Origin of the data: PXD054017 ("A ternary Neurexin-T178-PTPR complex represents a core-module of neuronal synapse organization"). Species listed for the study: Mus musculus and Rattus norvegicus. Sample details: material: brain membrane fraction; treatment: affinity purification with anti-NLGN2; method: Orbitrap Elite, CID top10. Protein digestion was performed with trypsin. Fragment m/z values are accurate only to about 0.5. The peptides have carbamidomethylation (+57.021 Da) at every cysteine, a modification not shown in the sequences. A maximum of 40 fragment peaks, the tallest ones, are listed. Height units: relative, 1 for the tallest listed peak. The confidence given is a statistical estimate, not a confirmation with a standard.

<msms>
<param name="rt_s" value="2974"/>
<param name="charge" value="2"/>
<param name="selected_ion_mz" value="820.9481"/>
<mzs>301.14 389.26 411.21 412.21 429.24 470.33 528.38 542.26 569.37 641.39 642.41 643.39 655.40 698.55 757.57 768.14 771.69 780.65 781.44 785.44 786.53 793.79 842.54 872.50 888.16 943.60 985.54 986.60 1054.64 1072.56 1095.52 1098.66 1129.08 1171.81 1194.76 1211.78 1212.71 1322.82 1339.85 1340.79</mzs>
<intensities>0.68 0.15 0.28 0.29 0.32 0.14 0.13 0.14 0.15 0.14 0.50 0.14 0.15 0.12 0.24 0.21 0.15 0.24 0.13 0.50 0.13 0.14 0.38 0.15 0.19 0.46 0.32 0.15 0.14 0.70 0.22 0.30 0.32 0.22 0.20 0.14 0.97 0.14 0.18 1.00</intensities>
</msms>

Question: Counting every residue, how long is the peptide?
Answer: 16 residues long.

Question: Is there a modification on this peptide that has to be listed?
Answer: Nope.

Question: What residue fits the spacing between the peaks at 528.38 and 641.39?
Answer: The match is leucine or isoleucine (L/I): gap 113.01, residue mass 113.08.

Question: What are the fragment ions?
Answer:
m/z 301.14: y3 +PGK
m/z 429.24: y4 +Q
m/z 528.38: y5 +V
m/z 641.39: y6 +L
m/z 785.44: y8 +GS
m/z 842.54: y9 +G
m/z 943.60: y10 +T
m/z 1072.56: y11 +E
m/z 1171.81: y12 +V
m/z 470.33: b4
m/z 569.37: b5 +V
m/z 698.55: b6 +E
m/z 1212.71: b12
m/z 1340.79: b13 +Q
m/z 411.21: y4-H2O
m/z 412.21: y4-NH3
m/z 1054.64: y11-H2O
m/z 1095.52: b11-H2O
m/z 1194.76: b12-H2O
m/z 1322.82: b13-H2O
m/z 786.53: y8 13C

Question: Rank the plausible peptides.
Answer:
#1 EVQLVETGGSLVQPGK, probability 99%

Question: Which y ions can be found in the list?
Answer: y3, y4, y5, y6, y8, y9, y10, y11 and y12.